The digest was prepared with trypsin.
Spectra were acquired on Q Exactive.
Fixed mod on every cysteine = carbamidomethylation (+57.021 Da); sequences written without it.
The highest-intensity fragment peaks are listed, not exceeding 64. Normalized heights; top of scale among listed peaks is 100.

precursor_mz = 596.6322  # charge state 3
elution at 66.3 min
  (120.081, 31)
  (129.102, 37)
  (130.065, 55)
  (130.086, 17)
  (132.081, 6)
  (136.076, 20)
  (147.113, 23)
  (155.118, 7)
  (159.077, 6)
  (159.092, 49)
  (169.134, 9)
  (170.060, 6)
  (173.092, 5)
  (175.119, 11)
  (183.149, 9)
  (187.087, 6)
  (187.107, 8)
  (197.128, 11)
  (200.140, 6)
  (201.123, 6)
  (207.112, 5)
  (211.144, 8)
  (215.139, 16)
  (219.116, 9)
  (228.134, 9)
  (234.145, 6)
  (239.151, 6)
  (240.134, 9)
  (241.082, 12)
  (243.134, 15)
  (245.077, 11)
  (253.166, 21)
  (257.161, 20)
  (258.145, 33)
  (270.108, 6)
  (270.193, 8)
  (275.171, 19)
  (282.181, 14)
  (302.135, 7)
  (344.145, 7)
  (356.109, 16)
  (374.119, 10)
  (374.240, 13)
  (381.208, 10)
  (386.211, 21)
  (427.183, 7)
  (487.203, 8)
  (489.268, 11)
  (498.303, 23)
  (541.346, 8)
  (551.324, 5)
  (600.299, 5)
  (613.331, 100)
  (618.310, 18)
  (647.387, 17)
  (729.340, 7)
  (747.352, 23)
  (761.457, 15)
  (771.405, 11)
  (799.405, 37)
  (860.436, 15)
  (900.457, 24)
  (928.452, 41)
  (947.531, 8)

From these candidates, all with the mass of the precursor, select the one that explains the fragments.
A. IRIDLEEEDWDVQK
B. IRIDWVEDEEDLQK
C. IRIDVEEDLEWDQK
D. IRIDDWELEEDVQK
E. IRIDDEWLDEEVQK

D (IRIDDWELEEDVQK).

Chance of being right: 0.99
Peak identities: y1-H2O 129.102 | y1-NH3 130.086 | y1 147.113 | immonium W 159.092 | int(VQ-CO) 200.140 | int(EL-CO) 215.139 | int(VQ) 228.134 | int(EL) 243.134 | int(ED) 245.077 | b2-NH3 253.166 | y2-H2O 257.161 | y2-NH3 258.145 | b2 270.193 | y2 275.171 | int(IDD) 344.145 | int(EED-H2O) 356.109 | int(EED) 374.119 | y3 374.240 | int(LEED) 487.203 | y4 489.268 | b4 498.303 | y5-H2O 600.299 | b5 613.331 | y5 618.310 | y6-H2O 729.340 | y6 747.352 | b6 799.405 | y7 860.436 | a7 900.457 | b7 928.452